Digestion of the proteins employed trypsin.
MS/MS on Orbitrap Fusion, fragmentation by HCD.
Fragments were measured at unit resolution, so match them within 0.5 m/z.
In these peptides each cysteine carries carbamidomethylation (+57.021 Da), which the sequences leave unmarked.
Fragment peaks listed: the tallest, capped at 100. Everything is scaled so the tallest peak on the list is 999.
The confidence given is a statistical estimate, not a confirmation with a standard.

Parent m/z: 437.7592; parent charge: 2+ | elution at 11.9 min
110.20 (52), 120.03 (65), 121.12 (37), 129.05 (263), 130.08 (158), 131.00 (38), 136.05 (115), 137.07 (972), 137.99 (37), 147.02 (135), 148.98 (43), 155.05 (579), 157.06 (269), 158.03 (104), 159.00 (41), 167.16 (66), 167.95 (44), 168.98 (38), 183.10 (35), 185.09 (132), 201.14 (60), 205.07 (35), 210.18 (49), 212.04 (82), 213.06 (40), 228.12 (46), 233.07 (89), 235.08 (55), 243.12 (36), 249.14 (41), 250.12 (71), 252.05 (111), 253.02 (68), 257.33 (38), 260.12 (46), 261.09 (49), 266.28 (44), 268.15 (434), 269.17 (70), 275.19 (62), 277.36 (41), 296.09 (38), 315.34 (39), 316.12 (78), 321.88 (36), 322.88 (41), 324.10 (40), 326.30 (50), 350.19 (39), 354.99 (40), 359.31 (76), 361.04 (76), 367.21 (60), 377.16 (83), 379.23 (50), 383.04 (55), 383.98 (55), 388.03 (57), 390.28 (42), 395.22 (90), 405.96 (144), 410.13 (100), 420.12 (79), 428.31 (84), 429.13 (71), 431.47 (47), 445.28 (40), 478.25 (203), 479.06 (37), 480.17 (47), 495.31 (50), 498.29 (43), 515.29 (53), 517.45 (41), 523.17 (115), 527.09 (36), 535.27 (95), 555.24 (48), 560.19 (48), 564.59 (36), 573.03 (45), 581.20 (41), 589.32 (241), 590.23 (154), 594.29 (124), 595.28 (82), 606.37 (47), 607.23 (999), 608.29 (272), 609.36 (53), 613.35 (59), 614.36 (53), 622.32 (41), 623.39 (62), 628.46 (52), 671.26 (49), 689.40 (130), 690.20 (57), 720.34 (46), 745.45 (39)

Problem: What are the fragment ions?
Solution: y1-H2O (137.07); y1 (155.05); a2 (201.14); y2 (268.15); a3 (367.21); b3-H2O (377.16); b3 (395.22); y4 (480.17); b5-H2O (589.32); b5 (607.23); b5 isotope (608.29); b6 (720.34); y6 (745.45)

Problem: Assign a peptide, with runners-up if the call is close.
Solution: EVR[Label:13C(6)15N(4)]PDIK[Label:13C(6)15N(2)]
ID confidence: confident, 99%

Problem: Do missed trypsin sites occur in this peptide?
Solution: Count: 0.

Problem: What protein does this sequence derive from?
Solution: Long-chain-fatty-acid--CoA ligase 1 (FAA1, P30624), residues 230 to 236; number of other genes with the same peptide: 2.